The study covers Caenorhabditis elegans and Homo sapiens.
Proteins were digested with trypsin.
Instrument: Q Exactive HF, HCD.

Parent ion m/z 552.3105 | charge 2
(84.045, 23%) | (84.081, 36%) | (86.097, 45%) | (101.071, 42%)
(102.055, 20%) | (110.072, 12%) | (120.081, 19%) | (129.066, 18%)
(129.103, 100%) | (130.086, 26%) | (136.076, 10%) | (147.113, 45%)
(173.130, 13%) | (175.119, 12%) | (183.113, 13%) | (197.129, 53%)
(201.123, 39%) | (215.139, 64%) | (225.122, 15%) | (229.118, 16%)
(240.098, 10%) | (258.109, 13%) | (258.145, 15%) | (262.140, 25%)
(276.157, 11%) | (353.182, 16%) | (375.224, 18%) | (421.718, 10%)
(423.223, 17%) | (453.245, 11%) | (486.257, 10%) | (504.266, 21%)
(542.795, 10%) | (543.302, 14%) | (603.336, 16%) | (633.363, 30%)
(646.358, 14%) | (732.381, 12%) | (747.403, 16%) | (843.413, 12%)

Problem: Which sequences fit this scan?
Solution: EVKNPLFEK
Probability correct: 99%

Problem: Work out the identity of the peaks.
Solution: 84.045 [immonium E-H2O], 84.081 [immonium K-NH3], 86.097 [immonium L/I], 102.055 [a(1)+], 120.081 [immonium F], 129.103 [y(1)-H2O+], 130.086 [y(1)-NH3+], 147.113 [y(1)+], 201.123 [a(2)+], 229.118 [b(2)+], 258.145 [y(2)-H2O+], 276.157 [y(2)+], 423.223 [y(3)+], 453.245 [b(4)-H2O+], 543.302 [prec-H2O++], 633.363 [y(5)+], 747.403 [y(6)+]

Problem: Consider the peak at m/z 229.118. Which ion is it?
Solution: The ion b(2)+ accounts for m/z 229.118: the first 2 residues (EV), charge 1+.

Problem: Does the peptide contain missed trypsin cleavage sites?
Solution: 1 altogether: after K3.